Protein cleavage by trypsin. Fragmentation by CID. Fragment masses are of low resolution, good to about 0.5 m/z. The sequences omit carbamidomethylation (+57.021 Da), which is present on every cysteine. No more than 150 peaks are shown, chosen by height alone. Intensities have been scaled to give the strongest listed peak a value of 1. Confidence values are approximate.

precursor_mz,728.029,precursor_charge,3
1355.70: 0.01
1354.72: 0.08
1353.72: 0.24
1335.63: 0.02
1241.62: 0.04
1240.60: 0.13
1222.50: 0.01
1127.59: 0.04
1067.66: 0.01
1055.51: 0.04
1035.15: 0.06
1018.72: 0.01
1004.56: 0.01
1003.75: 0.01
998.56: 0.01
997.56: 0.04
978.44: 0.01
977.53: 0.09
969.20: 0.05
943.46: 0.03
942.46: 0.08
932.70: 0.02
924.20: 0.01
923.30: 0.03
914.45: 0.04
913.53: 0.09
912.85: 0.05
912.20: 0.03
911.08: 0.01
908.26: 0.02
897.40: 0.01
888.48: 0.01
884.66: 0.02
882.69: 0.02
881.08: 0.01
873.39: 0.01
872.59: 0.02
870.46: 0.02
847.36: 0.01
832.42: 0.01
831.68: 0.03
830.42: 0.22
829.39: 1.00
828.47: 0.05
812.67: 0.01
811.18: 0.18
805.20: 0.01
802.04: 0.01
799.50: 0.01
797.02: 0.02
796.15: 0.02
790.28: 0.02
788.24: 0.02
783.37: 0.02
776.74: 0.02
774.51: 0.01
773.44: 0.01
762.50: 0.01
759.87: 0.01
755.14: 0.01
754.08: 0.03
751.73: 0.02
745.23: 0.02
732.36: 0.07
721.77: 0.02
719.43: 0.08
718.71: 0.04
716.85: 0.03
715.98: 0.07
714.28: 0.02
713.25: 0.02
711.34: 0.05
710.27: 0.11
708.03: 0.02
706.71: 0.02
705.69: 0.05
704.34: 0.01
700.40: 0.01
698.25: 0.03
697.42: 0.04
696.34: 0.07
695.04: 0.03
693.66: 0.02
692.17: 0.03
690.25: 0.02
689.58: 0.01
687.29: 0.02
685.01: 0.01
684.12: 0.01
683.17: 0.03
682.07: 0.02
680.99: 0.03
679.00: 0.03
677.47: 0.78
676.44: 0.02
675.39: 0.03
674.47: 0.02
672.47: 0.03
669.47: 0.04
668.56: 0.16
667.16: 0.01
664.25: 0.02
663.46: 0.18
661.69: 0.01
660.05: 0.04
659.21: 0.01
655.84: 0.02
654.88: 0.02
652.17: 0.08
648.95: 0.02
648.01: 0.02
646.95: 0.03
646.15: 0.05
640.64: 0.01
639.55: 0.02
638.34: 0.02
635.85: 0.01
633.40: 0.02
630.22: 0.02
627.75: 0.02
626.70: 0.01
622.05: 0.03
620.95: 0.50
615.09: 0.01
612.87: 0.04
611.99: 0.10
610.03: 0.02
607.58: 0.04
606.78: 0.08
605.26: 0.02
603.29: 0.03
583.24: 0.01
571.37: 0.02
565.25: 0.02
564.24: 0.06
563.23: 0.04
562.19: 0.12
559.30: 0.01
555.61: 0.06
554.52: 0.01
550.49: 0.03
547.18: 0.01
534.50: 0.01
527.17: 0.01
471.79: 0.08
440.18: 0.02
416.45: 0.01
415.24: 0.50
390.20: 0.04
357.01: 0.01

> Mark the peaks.
y4 (390.20), y6 (562.19), y7 (675.39), y8 (732.36), y9 (829.39), y9++ (415.24), y10 (942.46), y11 (1055.51), y16++ (828.47), y18++ (913.53), y19++ (977.53), y20++ (1035.15), b10 (1127.59), b10++ (564.24), b11 (1240.60), b11++ (620.95), b12 (1353.72), b12++ (677.47), b15++ (811.18), b11-H2O++ (611.99), b12-H2O++ (668.56), y10++ or y14+++ (471.79), y6 isotope (563.23), y9 isotope (830.42), y10 isotope (943.46), b11 isotope (1241.62), b12 isotope (1354.72)

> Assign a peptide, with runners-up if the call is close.
1. IDQGLNEHGYIIPGLGDAGDK (very high)

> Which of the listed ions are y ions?
y4, y6, y7, y8, y9, y10, y11, y16, y18, y19 and y20.

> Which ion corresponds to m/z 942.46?
Ion: y10. m/z: 942.46. Corresponds to the last 10 residues (IPGLGDAGDK), charge 1+.

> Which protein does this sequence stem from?
Uracil phosphoribosyltransferase (upp, P0A8F2), residues 183 to 203.